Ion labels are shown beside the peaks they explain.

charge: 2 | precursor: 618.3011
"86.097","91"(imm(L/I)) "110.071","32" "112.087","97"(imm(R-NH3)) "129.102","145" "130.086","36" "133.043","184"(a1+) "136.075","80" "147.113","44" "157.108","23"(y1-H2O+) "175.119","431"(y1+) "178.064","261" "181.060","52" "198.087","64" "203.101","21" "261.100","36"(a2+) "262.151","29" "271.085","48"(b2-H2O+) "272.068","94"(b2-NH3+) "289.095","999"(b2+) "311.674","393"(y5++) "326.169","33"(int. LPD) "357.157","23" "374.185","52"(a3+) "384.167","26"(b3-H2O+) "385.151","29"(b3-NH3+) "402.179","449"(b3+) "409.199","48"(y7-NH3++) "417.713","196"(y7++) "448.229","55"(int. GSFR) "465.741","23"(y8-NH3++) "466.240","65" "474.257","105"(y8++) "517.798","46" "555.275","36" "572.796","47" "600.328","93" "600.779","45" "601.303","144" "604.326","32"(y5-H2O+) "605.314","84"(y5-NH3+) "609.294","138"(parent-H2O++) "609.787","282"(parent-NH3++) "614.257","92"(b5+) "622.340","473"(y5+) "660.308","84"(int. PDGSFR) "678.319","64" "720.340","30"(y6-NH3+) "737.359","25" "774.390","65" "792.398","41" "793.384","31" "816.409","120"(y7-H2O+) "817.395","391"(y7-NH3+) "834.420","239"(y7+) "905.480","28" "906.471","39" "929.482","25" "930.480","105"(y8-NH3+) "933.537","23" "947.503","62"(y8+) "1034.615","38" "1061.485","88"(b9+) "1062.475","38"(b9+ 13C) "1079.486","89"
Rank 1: C[Carbamidomethyl]QLPDGSFRR [confident]
Chemical formula: C51H82N18O16S; Calculated mass: 1234.5877 Da; Precursor error: -0.0 ppm; Explained intensity: 77%; Bonds covered: 4 of 9; Taxon: Mus musculus

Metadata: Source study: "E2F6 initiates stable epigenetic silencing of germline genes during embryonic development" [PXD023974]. The sample analysed here came from Mus musculus. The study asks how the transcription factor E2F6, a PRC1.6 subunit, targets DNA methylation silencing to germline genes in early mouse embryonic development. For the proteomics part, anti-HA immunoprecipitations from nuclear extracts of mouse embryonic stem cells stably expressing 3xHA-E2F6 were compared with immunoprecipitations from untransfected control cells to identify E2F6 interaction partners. Recorded for this sample: strain: E14TG2a embryonic stem cells; material: nuclear extract; genotype: 3xHA-E2F6 expressing; treatment: anti-HA immunoprecipitation. Source instrument: Q Exactive Plus.